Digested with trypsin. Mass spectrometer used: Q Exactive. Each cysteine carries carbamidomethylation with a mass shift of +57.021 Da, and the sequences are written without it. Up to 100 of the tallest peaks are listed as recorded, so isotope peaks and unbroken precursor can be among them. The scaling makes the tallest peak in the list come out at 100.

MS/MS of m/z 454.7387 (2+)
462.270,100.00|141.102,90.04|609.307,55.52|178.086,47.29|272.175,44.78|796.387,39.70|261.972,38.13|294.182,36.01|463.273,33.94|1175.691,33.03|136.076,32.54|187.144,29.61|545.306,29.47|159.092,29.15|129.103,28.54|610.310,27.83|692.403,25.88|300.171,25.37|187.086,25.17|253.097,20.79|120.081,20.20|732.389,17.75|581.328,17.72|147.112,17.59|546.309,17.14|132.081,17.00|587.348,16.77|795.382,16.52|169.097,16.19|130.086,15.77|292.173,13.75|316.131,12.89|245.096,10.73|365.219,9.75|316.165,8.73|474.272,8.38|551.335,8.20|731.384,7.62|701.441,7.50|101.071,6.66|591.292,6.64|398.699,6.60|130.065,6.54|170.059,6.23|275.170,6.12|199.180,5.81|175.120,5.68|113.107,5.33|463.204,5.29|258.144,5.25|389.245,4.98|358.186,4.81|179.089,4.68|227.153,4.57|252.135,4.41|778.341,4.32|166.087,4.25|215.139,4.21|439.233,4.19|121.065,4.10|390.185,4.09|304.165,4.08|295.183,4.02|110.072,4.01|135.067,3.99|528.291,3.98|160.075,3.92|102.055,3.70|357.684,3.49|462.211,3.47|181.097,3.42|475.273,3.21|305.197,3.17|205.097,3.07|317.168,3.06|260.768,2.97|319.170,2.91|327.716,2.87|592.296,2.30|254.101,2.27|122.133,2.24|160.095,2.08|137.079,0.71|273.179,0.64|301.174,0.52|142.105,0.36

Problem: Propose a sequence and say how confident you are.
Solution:
* LWM(+15.99)PAFK [99%]

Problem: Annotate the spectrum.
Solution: 120.081 -> imm(F); 129.103 -> y(1)-H2O; 130.086 -> y(1)-NH3; 147.112 -> y(1); 159.092 -> imm(W); 160.095 -> imm(W) M+1; 272.175 -> a(2); 273.179 -> a(2) M+1; 294.182 -> y(2); 295.183 -> y(2) M+1; 300.171 -> b(2); 301.174 -> b(2) M+1; 316.131 -> int. M(+15.99)PA; 316.165 -> int. PAF; 317.168 -> int. PAF M+1; 365.219 -> y(3); 462.270 -> y(4); 463.204 -> int. M(+15.99)PAF; 463.273 -> y(4) M+1; 545.306 -> y(5)-CH4SO; 546.309 -> y(5)-CH4SO M+1; 609.307 -> y(5); 610.310 -> y(5) M+1; 731.384 -> y(6)-CH4SO; 795.382 -> y(6)

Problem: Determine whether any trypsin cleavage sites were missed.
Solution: The peptide contains none.